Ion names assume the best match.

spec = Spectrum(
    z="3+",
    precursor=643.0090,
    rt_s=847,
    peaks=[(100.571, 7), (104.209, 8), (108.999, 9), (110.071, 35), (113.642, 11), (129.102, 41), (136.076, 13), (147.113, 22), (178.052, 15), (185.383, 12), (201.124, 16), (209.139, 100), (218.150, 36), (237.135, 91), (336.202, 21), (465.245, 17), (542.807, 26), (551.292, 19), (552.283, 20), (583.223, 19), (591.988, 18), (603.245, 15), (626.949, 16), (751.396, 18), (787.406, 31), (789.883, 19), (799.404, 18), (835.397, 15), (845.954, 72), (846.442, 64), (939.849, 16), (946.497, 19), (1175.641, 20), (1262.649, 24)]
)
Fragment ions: 209.139: a2, 237.135: b2, 845.954: y15^2+, 846.442: b15-H2O^2+, 129.102: y1-H2O, 218.150: y2, 110.071: H immonium, 787.406: y14-H2O^2+, 1262.649: y11, 147.113: y1, 336.202: b3, 552.283: b5, 1175.641: y10, 789.883: b14-H2O^2+, 465.245: b4, 201.124: y2-NH3
Interpretation: HVVQ(deam)SISTQQEKETIAK (0.95)
Modifications: deamidation on Q4; Formula: C82H139N23O30; Share of listed intensity explained: 70%; Protein match: ATP synthase peripheral stalk subunit b, mitochondrial (ATP5PB, P24539); Position in protein: 222-238; Protein's organism: Homo sapiens; Measured neutral mass: 1926.005 Da; Stretches of unproven order: H1-V2, T8-I15

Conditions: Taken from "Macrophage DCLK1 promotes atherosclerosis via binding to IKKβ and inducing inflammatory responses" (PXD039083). Biological source: Homo sapiens. Digestion was done with trypsin. Instrument: Q Exactive Plus (fragmentation by HCD).